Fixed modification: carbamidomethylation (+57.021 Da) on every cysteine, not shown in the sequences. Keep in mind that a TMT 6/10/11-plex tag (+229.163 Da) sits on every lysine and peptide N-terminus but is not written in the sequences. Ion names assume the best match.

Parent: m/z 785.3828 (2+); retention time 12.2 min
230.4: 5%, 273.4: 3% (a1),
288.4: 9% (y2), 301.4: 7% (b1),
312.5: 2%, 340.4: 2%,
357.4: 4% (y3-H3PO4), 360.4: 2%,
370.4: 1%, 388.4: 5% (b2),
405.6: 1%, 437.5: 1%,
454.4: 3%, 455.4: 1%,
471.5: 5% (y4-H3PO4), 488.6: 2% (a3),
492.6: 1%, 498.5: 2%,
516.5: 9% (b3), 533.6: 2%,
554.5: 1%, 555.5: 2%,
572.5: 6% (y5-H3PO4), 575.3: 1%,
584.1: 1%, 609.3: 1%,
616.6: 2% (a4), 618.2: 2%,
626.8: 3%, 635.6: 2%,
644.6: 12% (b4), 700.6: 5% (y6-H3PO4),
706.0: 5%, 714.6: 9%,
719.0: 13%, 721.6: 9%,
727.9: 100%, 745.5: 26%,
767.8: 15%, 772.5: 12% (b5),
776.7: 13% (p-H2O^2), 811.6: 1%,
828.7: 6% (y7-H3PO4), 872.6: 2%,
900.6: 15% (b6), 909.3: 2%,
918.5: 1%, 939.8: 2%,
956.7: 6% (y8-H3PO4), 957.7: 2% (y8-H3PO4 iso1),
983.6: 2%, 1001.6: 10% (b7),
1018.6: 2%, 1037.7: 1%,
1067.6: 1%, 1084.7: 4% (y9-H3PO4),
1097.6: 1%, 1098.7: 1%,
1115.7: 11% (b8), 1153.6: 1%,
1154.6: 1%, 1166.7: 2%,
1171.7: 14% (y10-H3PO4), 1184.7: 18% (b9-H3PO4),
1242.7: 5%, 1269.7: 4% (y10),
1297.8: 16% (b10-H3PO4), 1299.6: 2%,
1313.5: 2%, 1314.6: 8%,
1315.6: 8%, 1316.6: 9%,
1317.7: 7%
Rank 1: ASQQQQTNS[+79.9663]IR
ID confidence: secure, 99%
Modifications: phosphorylation on S9
Monoisotopic mass: 1568.7511 Da
Explained intensity: 42%
Bonds covered: 9 of 10
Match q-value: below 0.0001
From protein: Nibrin (NBN, O60934)
Location: 446-456

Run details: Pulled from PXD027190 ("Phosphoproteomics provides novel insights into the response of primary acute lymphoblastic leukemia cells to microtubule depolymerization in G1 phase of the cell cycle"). Organism: Homo sapiens. The study asks which protein expression and phosphorylation changes follow microtubule depolymerization by vincristine in G1-phase primary acute lymphoblastic leukemia cells. Elutriated G1 cells were treated with vehicle or vincristine for 12 h, with or without palbociclib pretreatment to block death induction, in biological triplicate and measured by TMT-multiplexed phosphoproteomics and total proteomics. Recorded for this sample: strain: ALL-5 primary acute lymphoblastic leukemia cells; material: cells (G1 phase, elutriated); health: acute lymphoblastic leukemia; medium: Iscove's Modified Dulbecco's Medium with supplements; extract: phosphopeptide enriched (TiO2 and Fe-NTA). For digestion, trypsin was used. Spectra were acquired on Orbitrap Fusion Lumos. The fragment scans are low resolution (about ±0.5 m/z).